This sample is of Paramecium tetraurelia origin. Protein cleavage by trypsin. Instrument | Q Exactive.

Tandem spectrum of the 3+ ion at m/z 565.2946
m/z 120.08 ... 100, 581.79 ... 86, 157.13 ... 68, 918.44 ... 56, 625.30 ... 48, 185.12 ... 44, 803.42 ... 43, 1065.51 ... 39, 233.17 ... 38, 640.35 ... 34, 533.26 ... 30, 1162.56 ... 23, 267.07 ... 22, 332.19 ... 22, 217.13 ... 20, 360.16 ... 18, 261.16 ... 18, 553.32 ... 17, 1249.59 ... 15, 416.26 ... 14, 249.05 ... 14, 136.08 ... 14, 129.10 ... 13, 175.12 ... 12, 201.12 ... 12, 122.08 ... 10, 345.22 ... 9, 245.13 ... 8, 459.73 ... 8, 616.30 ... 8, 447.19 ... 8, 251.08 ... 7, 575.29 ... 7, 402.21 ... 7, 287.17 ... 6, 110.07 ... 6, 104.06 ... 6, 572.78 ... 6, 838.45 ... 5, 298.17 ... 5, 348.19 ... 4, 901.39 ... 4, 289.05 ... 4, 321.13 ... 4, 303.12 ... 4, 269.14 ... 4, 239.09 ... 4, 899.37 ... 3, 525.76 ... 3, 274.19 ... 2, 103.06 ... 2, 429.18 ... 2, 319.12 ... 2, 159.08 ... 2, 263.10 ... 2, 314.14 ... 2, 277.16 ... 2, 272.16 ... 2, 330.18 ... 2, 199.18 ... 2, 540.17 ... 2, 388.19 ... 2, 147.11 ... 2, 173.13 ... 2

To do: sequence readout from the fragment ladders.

Precursor m/z 565.2946 at 3+ works out to 1692.862 Da neutral mass.

From the C-terminus, the y series, with water plus one proton (19.018) as its origin:
y1 175.12: +156.10 = R
y2 274.19: +99.07 = V
y3 345.22: +71.03 = A
y4 416.26: +71.04 = A
y5 553.32: +137.06 = H
y6 640.35: +87.03 = S
y7 803.42: +163.07 = Y
y8 918.44: +115.02 = D
y9 1065.51: +147.07 = F
y10 1162.56: +97.05 = P
y11 1249.59: +87.03 = S
Delta (MH+ - last y): 444.28 = residues not identified by this step

Result: [444.28]SPFDYSHAAVR, incomplete where a mass is shown.

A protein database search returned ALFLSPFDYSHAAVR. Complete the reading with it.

444.28 Da is ALFL, whose residues add up to 444.274.
The whole peptide comes to 1692.862 Da, against 1692.862 measured.

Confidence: 0.99
Assigned peaks: 175.12 = y1, 274.19 = y2, 345.22 = y3, 416.26 = y4, 553.32 = y5, 277.16 = y5++, 640.35 = y6, 803.42 = y7, 402.21 = y7++, 918.44 = y8, 459.73 = y8++, 1065.51 = y9, 533.26 = y9++, 1162.56 = y10, 581.79 = y10++, 1249.59 = y11, 625.30 = y11++, 572.78 = y10-H2O++, 616.30 = y11-H2O++, 217.13 = internal-PF-CO, 233.17 = internal-LF-CO, 245.13 = internal-PF, 261.16 = internal-LF, 330.18 = internal-FLS-H2O, 348.19 = internal-FLS, 360.16 = internal-PFD, 447.19 = internal-SPFD, 110.07 = H immonium, 120.08 = F immonium, 136.08 = Y immonium